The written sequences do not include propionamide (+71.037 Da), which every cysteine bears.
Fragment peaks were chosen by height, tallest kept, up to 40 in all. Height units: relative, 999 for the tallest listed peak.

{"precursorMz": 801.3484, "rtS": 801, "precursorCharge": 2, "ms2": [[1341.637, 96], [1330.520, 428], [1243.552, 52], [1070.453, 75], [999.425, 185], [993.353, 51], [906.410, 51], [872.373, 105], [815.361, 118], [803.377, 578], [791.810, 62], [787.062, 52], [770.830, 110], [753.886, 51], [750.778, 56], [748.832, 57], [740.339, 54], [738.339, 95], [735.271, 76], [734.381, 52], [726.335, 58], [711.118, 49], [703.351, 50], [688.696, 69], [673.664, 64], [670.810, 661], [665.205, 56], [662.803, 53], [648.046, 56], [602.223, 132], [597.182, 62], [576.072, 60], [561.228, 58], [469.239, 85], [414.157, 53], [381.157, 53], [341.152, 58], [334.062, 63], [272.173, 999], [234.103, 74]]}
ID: SCPGADKGPDTDDPR
P(correct): 0.99
Also possible: none found
Mods: only the fixed ones
Formula: C63H100N20O27S
Calculated mass: 1600.6787 Da
Precursor mass error: +2.2 ppm
Explained intensity: 54%
Cleavages seen: 7 of 14
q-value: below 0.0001
Protein: Protein kinase C alpha type (PRKCA, P17252)
Residues: 85-99
Organism: Homo sapiens
Observed mass: 1600.682 Da
Order taken from the database: S1-C2, G4-D6, P9-D10, T11-D13, P14-R15
Interpreted peaks: 272.173 (y2), 469.239 (PGADK internal), 602.223 (b6), 670.810 (y13++), 748.832 (y14-H2O++), 815.361 (y7), 872.373 (y8), 999.425 (b10), 1243.552 (y12), 1330.520 (b13)

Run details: The biological material was derived from Homo sapiens. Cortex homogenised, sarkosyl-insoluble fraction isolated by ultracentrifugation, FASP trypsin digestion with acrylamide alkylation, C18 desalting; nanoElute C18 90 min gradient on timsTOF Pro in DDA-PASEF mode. Recorded for this sample: material: cerebral cortex; clinical group: chronic traumatic encephalopathy; extract: sarkosyl-insoluble fraction. Digestion: trypsin. Source instrument: timsTOF Pro.